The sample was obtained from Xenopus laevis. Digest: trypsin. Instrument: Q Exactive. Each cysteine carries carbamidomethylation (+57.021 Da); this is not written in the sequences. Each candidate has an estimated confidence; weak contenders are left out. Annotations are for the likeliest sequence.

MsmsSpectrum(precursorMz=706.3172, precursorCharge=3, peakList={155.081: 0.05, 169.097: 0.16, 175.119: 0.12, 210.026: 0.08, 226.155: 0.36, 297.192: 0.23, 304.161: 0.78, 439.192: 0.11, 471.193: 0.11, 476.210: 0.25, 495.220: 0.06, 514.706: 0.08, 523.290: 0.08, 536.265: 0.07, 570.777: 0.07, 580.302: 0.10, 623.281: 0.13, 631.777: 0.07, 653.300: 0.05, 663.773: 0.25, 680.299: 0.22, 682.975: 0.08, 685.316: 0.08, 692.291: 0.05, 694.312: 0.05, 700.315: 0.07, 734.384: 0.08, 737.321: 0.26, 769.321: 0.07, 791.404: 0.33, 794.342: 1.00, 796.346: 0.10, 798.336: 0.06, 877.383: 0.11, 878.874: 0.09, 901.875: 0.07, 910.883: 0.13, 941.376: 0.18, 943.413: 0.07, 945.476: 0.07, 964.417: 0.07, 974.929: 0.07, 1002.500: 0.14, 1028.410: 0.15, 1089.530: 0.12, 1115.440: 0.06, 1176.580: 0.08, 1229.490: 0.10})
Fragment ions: 175.119 is y1 +R | 304.161 is y2 +E | 476.210 is y4 +GD | 623.281 is y5 +F | 680.299 is y6 +G | 737.321 is y7 +G | 794.342 is y8 +G | 941.376 is y9 +M(+15.99) | 471.193 is y9++ | 1028.410 is y10 +S | 514.706 is y10++ | 1115.440 is y11 +S | 1229.490 is y13 +GG | 663.773 is y14++ +P | 769.321 is y17++ +PGG | 910.883 is y20++ +PEG | 974.929 is y21++ +K | 169.097 is b2 +AP | 297.192 is b3 +K | 523.290 is b5 +PE | 734.384 is b8 +GPG | 791.404 is b9 +G | 945.476 is b11 +PG | 1002.500 is b12 +G | 1089.530 is b13 +S | 877.383 is y9-CH4SO | 439.192 is y9-CH4SO++ | 964.417 is y10-CH4SO | 631.777 is y14-CH4SO++ | 878.874 is y20-CH4SO++ | 901.875 is y20-H2O++ | 536.265 is b13-H2O++ | 653.300 is b15-H2O++ | 700.315 is precursor-H2O+++ | 155.081 is int. GP | 226.155 is int. PK | 495.220 is int. PEGPGG
Assignment: APKPEGPGGPGGSSM(+15.99)GGGFGDER
How sure: confident, 99%
Mods: oxidation on M15
Calculated monoisotopic mass: 2115.9280 Da
Matched intensity: 89%
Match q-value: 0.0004
Neutral mass: 2115.930 Da
Order not shown by the fragments: A1-P2, P4-E5, P7-G8, G20-D21